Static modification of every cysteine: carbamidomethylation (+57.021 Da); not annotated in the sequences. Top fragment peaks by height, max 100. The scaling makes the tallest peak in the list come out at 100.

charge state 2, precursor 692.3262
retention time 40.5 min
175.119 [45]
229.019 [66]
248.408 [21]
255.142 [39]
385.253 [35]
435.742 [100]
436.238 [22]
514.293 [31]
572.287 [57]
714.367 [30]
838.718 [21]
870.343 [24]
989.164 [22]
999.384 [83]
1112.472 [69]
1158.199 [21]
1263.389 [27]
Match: [Gln->pyro-Glu]-QESADRAEELPR (firm, 99%)
Modifications: cyclisation to pyroglutamate on the N-terminus; Theoretical neutral mass: 1382.6426 Da; Source protein: Spectrin beta chain, non-erythrocytic 4 (SPTBN4, Q9H254); Precursor neutral mass: 1382.638 Da
Marked peaks: 175.119 y1 | 255.142 y2-17 | 385.253 y3 | 435.742 y7(2+) | 514.293 y4 | 572.287 y10(2+) | 714.367 y6 | 870.343 b8 | 999.384 b9 | 1112.472 b10

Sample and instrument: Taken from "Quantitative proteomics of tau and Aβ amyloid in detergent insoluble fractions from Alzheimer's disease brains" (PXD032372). Organism: Homo sapiens. The proteins underwent trypsin digestion. The instrument in this experiment was Orbitrap Eclipse; ions were fragmented by HCD.